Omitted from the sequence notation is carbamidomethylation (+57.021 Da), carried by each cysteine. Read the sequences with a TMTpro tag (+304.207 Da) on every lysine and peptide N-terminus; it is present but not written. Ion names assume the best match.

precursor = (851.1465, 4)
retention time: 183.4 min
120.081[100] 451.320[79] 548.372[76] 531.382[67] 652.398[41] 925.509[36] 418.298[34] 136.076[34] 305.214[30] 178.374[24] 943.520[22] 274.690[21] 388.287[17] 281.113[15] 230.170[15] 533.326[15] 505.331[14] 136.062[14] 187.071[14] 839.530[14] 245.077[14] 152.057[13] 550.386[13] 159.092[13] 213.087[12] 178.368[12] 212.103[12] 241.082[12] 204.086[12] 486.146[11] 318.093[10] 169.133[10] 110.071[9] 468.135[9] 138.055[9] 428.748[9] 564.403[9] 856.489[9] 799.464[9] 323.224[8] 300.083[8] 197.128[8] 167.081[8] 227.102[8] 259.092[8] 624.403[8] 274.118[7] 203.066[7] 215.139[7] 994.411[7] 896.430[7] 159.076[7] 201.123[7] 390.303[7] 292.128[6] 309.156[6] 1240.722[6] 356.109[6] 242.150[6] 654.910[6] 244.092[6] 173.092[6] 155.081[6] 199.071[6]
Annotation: 110.071 Imm-H | 120.081 Imm-F | 187.071 y2-H2O+ | 244.092 y3-H2O+ | 274.118 int. FGS-H2O | 292.128 int. FGS | 305.214 intact tag | 309.156 int. PNP | 505.331 b2+ | 624.403 a3+ | 652.398 b3+ | 799.464 b4+ | 856.489 b5+ | 925.509 b6-H2O+ | 943.520 b6+ | 1240.722 b9+
Interpretation: SLFFGSILAPVHS(ph)PQGPNPVLAEDS(ph)DGEG (0.55)
Precursor neutral mass: 3400.557 Da

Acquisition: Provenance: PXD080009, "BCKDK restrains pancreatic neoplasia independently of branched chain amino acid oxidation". The sample is from Mus musculus. Recorded for this sample: material: pancreas tissue; extract: phosphopeptide enrichment (Fe-NTA). Protein cleavage by trypsin. The fragmentation method was HCD, and the measurements were made on Orbitrap Fusion Lumos.